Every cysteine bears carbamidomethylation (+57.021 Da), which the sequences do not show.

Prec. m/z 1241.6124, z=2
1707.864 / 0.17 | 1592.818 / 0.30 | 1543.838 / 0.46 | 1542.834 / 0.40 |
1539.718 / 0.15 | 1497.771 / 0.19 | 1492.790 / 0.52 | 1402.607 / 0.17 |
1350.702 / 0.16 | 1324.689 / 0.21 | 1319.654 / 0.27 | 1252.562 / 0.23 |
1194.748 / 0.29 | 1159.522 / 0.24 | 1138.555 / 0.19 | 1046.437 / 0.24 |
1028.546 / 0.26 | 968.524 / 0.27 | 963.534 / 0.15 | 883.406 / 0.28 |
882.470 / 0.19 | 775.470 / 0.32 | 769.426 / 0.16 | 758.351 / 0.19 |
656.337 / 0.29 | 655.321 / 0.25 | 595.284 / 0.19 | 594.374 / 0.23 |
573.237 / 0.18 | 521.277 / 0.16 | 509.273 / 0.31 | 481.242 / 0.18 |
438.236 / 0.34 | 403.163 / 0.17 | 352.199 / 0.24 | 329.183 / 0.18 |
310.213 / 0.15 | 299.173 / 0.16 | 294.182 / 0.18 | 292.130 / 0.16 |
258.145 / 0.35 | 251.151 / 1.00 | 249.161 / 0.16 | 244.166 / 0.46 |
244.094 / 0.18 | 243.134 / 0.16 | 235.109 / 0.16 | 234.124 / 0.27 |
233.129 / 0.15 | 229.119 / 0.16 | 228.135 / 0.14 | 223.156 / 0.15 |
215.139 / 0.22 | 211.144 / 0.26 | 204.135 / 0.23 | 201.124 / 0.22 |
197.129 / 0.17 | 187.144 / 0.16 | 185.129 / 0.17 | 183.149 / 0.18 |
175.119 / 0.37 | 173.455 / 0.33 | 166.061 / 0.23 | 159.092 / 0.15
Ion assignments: 251.151 is b2+; 258.145 is y2-NH3+; 438.236 is y3+; 509.273 is y4+; 656.337 is y5+; 968.524 is y9+; 352.199 is b3+; 1046.437 is b8+; 1159.522 is b9+; 758.351 is b6+; 595.284 is b5+; 1707.864 is y16-NH3+; 769.426 is y6+; 299.173 is internal GAIG; 223.156 is a2+
Candidate: LHTNEYCQLNGAIGAALFAYQK [70%]; or IHTNEYCQLNGAIGAALFAYQK [25%]
Mass alone cannot separate the I and L versions.
Observed mass: 2481.210 Da

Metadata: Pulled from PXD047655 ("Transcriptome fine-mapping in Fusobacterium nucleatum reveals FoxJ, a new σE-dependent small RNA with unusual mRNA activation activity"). Source species: Fusobacterium nucleatum subsp. nucleatum ATCC 23726. The proteins underwent trypsin digestion. Acquired on Orbitrap Fusion with HCD.